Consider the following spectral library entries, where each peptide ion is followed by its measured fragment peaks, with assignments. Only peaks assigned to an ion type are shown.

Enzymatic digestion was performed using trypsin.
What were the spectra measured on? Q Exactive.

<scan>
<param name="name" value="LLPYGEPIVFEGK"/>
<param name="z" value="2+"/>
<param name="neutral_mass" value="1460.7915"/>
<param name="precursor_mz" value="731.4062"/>
<mz_values>120.081 129.102 130.086 136.075 147.112 183.149 186.123 187.071 187.107 199.180 204.134 211.144 221.092 227.175 233.128 261.123 310.213 318.145 333.177 334.139 350.135 395.228 397.209 447.186 457.280 480.244 579.313 586.322 618.318 643.345 657.326 789.449 900.487 918.491 957.499 975.512 1138.575 1235.628</mz_values>
<intensity_values>34 33 7 17 12 10 6 7 4 81 38 11 4 19 100 21 3 8 6 3 6 4 3 74 4 36 23 12 48 5 6 74 3 7 3 89 47 27</intensity_values>
<assignment>"F immonium" "y1-H2O+" "y1-NH3+" "Y immonium" "y1+" "internal LP-CO" "y2-H2O+" "internal GE" "y2-NH3+" "a2+" "y2+" "internal LP" "internal YG" "b2+" "internal PY-CO" "internal PY" "internal PIV" "internal PYG" "y3+" "internal FEG" "internal YGE" "y7++" "internal GEPI" "internal PYGE" "internal PIVF" "y4+" "y5+" "internal PIVFE" "y11++" "internal PIVFEG" "internal PYGEPI" "y7+" "y8-H2O+" "y8+" "y9-H2O+" "y9+" "y10+" "y11+"</assignment>
</scan>
Confidence in the match: 0.99

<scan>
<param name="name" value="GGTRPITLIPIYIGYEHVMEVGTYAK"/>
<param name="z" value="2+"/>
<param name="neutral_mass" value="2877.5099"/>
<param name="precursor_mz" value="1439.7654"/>
<mz_values>110.071 129.102 136.075 147.112 218.149 372.198 381.212 393.174 482.258 521.271 539.280 638.349 767.392 796.468 881.555 892.523 898.430 909.548 941.511 991.045 997.498 1056.567 1091.692 1119.684 1121.086 1134.557 1170.621 1199.135 1240.657 1249.663 1263.597 1282.748 1322.186 1331.182 1358.202 1366.699 1395.829 1430.748 1452.859 1483.682 1596.768 1615.917 1744.955 1759.827 1882.015 1969.979 1981.092</mz_values>
<intensity_values>15 5 6 5 7 24 11 5 11 5 65 36 13 9 24 5 40 100 22 28 16 16 6 16 37 19 28 11 15 10 4 10 10 11 4 17 15 23 3 10 4 5 13 4 5 12 5</intensity_values>
<assignment>"H immonium" "y1-H2O+" "Y immonium" "y1+" "y2+" "b4+" "y3+" "internal GTYA" "y4+" "y5-H2O+" "y5+" "y6+" "y7+" "b8+" "a9+" "b9-NH3+" "y8+" "b9+" "b17++" "b18++" "y9+" "b19++" "a11+" "b11+" "b20++" "y10+" "b21++" "b22++" "b23-H2O++" "b23++" "y11+" "b12+" "b24-H2O++" "b24++" "b25-NH3++" "b25++" "b13+" "p-H2O++" "b14+" "y13+" "y14+" "b15+" "b16+" "y15+" "b17+" "y17+" "b18+"</assignment>
</scan>
Confidence in the match: 0.99